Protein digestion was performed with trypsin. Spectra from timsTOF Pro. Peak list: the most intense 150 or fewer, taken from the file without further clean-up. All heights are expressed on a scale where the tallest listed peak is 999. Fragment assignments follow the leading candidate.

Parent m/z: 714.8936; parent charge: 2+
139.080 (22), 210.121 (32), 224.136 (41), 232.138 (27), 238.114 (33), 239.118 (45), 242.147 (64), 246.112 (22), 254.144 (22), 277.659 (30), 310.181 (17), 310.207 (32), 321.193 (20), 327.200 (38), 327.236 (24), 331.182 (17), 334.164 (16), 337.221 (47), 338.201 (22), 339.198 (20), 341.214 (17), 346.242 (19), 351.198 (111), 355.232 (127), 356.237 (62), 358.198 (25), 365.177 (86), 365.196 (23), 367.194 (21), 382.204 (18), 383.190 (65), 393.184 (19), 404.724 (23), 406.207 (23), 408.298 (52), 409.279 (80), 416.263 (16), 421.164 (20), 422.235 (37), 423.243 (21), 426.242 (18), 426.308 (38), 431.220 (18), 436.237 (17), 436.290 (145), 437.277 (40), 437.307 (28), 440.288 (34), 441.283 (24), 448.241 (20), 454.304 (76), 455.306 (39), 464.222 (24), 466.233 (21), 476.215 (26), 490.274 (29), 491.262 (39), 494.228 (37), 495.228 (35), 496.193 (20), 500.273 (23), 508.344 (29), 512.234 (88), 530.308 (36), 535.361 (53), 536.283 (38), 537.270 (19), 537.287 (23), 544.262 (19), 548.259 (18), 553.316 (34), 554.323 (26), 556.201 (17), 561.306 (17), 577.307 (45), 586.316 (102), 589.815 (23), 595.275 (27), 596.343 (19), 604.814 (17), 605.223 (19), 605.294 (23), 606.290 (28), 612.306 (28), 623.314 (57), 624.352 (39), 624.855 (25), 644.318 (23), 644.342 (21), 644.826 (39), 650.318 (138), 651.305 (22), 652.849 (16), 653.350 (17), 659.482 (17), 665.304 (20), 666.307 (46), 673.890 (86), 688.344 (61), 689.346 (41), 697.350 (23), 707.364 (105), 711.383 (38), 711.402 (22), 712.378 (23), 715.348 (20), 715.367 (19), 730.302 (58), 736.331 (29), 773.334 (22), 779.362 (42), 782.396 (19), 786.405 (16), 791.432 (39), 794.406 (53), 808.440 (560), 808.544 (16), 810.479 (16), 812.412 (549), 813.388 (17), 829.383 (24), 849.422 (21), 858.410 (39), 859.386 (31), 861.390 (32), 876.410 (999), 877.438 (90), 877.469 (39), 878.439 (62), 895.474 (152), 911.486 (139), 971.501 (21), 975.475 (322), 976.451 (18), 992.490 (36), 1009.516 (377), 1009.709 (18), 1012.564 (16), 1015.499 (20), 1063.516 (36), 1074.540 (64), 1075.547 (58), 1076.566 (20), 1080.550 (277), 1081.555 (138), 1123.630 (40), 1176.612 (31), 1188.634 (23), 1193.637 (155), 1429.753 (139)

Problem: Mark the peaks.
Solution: 365.177: y3 | 494.228: y4 | 650.318: y6 | 779.362: y7 | 876.410: y8 | 975.475: y9 | 1074.540: y10 | 242.147: b2 | 355.232: b3 | 454.304: b4 | 476.215: y4-H2O | 586.316: y6-CH4SO | 812.412: y8-CH4SO | 858.410: y8-H2O | 859.386: y8-NH3 | 911.486: y9-CH4SO | 1123.630: y11-CH4SO | 224.136: b2-H2O | 337.221: b3-H2O | 338.201: b3-NH3 | 436.290: b4-H2O | 437.277: b4-NH3 | 535.361: b5-H2O | 1193.637: b11-H2O | 327.236: a3 | 426.308: a4 | 383.190: int VPEG | 409.279: int LVVP | 512.234: int PEGVE | 356.237: b3 13C | 455.306: b4 13C | 1075.547: y10 13C

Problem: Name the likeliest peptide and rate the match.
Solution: QLLVVPEGVEM[Oxidation]AK
Conf.: 0.99